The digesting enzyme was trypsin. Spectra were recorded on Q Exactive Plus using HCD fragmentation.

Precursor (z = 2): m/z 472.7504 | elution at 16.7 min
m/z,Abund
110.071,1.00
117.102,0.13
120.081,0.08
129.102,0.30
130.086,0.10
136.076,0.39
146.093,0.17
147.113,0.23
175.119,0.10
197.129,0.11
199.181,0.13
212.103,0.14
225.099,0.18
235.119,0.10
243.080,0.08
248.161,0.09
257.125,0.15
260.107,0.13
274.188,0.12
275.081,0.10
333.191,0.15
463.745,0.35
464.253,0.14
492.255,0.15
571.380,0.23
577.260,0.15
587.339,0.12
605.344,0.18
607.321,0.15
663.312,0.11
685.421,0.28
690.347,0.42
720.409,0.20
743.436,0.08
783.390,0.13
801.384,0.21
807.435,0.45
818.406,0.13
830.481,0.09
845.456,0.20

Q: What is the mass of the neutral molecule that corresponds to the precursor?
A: M = (m/z − 1.00728) × 2 = 943.486 Da.

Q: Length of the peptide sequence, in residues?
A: Residues: 8.

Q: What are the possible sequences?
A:
  HSLFGEVR, probability 0.98

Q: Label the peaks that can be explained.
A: 110.071 H immonium; 120.081 F immonium; 175.119 y1; 225.099 b2; 274.188 y2; 463.745 precursor-H2O++; 607.321 y5; 720.409 y6; 807.435 y7

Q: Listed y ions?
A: y1, y2, y5, y6 and y7.